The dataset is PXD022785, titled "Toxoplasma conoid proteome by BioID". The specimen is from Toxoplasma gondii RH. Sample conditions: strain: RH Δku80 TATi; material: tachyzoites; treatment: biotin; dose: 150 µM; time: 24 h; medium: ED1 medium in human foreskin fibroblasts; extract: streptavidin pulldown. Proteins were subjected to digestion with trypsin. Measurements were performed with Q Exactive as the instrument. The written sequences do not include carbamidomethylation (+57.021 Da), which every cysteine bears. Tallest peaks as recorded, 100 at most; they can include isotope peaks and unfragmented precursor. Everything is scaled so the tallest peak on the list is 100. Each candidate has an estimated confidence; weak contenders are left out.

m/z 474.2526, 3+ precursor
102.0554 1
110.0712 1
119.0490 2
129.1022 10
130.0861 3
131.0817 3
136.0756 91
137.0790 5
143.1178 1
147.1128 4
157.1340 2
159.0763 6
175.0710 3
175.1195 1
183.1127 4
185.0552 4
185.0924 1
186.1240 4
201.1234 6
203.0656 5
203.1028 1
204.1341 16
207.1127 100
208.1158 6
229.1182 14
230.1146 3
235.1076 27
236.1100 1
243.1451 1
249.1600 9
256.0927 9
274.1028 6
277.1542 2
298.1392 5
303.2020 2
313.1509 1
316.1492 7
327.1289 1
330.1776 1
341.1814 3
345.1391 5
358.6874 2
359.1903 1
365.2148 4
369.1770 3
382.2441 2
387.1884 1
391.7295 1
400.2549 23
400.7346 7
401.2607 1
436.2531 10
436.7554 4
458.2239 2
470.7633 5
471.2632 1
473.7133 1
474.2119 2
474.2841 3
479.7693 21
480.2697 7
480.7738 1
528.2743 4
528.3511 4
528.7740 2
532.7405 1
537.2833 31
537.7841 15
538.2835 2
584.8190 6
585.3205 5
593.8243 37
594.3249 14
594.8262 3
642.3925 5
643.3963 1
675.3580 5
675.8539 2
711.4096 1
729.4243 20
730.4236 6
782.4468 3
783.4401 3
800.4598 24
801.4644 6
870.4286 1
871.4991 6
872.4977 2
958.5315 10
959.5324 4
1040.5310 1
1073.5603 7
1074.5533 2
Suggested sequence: AYLDSAASNKPVGK
Confidence in the match: firm
Competing matches: none
PTMs: none
Molecular formula: C62H101N17O21
Calculated monoisotopic mass: 1419.7358 Da
Protein match: Acetyl-coA carboxylase (BN1205_071180, V4YZX5)
Position in protein: 559-572
Species: Toxoplasma gondii
Residues the ladder does not order: none
What each peak is: 147.1128 y1; 204.1341 y2; 303.2020 y3; 400.2549 y4; 528.3511 y5; 642.3925 y6; 729.4243 y7; 365.2148 y7^2+; 800.4598 y8; 400.7346 y8^2+; 871.4991 y9; 436.2531 y9^2+; 958.5315 y10; 479.7693 y10^2+; 1073.5603 y11; 537.2833 y11^2+; 593.8243 y12^2+; 675.3580 y13^2+; 235.1076 b2; 129.1022 y1-H2O; 130.0861 y1-NH3; 186.1240 y2-H2O; 382.2441 y4-H2O; 711.4096 y7-H2O; 782.4468 y8-H2O; 783.4401 y8-NH3; 391.7295 y8-H2O^2+; 470.7633 y10-H2O^2+; 528.2743 y11-H2O^2+; 584.8190 y12-H2O^2+; 330.1776 b3-H2O; 207.1127 a2; 131.0817 int SA-CO; 159.0763 int SA; 175.0710 int DS-CO; 185.0552 int DS-H2O; 201.1234 int LD-CO; 203.0656 int DS; 229.1182 int LD; 230.1146 int SAA; 243.1451 int NK; 249.1600 int YL-CO; 256.0927 int DSA-H2O; 274.1028 int DSA; 277.1542 int YL; 298.1392 int LDS-H2O; 316.1492 int LDS; 345.1391 int DSAA; 387.1884 int LDSA; 136.0756 imm. Y; 137.0790 imm. Y isotope; 208.1158 a2 isotope; 236.1100 b2 isotope; 401.2607 y4 isotope; 436.7554 y9^2+ isotope; 471.2632 y10-H2O^2+ isotope; 480.2697 y10^2+ isotope; 480.7738 y10^2+ 2nd isotope; 528.7740 y11-H2O^2+ isotope; 537.7841 y11^2+ isotope; 538.2835 y11^2+ 2nd isotope; 585.3205 y12-H2O^2+ isotope; 594.3249 y12^2+ isotope; 594.8262 y12^2+ 2nd isotope; 643.3963 y6 isotope; 675.8539 y13^2+ isotope; 730.4236 y7 isotope; 801.4644 y8 isotope; 872.4977 y9 isotope; 959.5324 y10 isotope